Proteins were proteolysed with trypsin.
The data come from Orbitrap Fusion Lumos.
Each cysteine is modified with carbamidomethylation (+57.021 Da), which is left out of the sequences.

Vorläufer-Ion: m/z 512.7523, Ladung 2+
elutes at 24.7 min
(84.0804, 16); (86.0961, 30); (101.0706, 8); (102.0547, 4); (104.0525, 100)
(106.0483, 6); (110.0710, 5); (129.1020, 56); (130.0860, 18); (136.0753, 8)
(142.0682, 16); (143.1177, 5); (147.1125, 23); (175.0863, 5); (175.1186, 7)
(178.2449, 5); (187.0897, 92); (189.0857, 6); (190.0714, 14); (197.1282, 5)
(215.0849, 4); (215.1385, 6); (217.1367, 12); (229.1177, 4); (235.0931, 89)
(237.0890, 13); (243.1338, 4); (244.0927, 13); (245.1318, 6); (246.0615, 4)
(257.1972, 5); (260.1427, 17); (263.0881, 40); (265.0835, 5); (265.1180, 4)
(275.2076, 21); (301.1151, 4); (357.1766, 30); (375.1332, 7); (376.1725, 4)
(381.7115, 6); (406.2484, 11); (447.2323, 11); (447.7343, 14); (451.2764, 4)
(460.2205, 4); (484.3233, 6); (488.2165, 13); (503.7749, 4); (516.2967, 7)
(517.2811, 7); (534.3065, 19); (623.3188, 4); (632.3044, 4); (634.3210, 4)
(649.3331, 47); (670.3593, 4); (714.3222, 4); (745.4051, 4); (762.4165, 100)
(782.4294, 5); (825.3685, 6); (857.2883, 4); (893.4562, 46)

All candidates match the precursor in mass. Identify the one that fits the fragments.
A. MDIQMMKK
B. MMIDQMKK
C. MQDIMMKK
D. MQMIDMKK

B.

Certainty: confident
Fragment matches: Imm-K-NH3 = 84.0804 | Imm-L/I = 86.0961 | Imm-Q = 101.0706 | Imm-M = 104.0525 | y1-H2O = 129.1020 | y1-NH3 = 130.0860 | y1 = 147.1125 | MI-CO internal = 217.1367 | ID internal = 229.1177 | a2 = 235.0931 | DQ internal = 244.0927 | MI internal = 245.1318 | y2-H2O = 257.1972 | MK internal = 260.1427 | b2 = 263.0881 | y2 = 275.2076 | IDQ internal = 357.1766 | DQM internal = 375.1332 | b3 = 376.1725 | y6++ = 381.7115 | y3 = 406.2484 | y7++ = 447.2323 | MIDQ internal = 488.2165 | y4-H2O = 516.2967 | y4-NH3 = 517.2811 | y4 = 534.3065 | y5-NH3 = 632.3044 | y5 = 649.3331 | y6 = 762.4165 | y7 = 893.4562